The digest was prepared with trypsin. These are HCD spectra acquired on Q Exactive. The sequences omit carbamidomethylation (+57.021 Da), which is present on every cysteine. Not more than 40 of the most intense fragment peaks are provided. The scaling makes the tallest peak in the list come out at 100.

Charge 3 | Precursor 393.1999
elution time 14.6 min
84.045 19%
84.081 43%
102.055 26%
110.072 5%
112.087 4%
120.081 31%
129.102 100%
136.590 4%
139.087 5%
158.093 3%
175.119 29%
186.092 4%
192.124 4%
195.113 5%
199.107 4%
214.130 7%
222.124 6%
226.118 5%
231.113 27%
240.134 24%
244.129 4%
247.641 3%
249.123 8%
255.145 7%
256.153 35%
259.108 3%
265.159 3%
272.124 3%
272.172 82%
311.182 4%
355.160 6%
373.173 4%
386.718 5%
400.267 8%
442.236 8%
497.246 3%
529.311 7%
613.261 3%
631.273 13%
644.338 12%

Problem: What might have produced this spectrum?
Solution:
  EFEKDEKPR | 99%

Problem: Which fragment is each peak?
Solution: 84.045: imm E-18, 84.081: imm K-17, 102.055: a1, 112.087: imm R-17, 120.081: imm F, 136.590: y2^2+, 158.093: y1-17, 175.119: y1, 192.124: y3-17^2+, 244.129: internal KD, 249.123: a2, 255.145: y2-17, 256.153: y4-18^2+, 259.108: b2-18, 265.159: y4^2+, 272.172: y2, 355.160: internal EKD-18, 373.173: internal EKD, 386.718: y6^2+, 400.267: y3, 442.236: y7-18^2+, 529.311: y4, 631.273: b5-18, 644.338: y5

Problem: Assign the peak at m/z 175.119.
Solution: m/z 175.119 is assigned as y1, that is, the last residue (R), charge 1+.